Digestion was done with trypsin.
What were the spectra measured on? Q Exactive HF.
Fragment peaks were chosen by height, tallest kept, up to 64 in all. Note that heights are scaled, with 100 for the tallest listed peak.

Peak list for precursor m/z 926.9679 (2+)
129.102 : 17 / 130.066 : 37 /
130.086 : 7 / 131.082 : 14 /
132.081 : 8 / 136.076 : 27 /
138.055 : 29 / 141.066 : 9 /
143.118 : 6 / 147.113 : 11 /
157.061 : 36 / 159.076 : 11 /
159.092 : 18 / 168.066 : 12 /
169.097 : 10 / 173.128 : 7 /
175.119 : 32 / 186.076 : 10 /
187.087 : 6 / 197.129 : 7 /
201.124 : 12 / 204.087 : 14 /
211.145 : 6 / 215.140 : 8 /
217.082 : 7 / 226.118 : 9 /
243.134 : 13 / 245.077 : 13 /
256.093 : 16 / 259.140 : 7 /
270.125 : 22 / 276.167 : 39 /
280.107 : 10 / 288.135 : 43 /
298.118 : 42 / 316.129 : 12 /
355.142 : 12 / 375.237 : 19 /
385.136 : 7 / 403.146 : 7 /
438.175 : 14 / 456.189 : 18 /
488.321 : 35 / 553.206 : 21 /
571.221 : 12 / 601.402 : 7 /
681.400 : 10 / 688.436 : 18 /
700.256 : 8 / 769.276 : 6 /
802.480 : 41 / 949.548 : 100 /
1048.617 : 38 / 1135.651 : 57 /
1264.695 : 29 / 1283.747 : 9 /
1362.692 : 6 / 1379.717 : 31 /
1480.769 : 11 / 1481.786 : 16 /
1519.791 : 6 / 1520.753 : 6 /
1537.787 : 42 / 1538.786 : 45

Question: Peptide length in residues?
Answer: It has 16 residues.

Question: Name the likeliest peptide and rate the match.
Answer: EWGTDESVFNSILVTR (0.99)

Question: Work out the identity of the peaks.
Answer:
949.548	y8
1135.651	y10
1538.786	y14 isotope
288.135	a2
298.118	b2-H2O
1537.787	y14
802.480	y7
276.167	y2
1048.617	y9
488.321	y4
175.119	y1
1379.717	y12
1264.695	y11
375.237	y3
688.436	y6
159.092	immonium W
456.189	b4-H2O
131.082	int(GT-CO)
245.077	int(DE)
571.221	b5-H2O
201.124	int(SI)
316.129	b2
355.142	b3-H2O
159.076	int(GT)
1480.769	y13
141.066	int(GT-H2O)
700.256	b6-H2O
403.146	int(GTDE)
601.402	y5
217.082	int(TD)
173.128	int(SI-CO)
259.140	y2-NH3
1519.791	y14-H2O
1362.692	y12-NH3
1520.753	y14-NH3

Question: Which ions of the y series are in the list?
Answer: y1, y2, y3, y4, y5, y6, y7, y8, y9, y10, y11, y12, y13 and y14.

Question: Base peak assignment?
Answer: Peak m/z 949.548 -> y8: the last 8 residues (FNSILVTR), charge 1+.

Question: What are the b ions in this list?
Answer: b2.

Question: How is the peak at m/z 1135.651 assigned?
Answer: The signal at m/z 1135.651 corresponds to y10, namely the last 10 residues (SVFNSILVTR), charge 1+.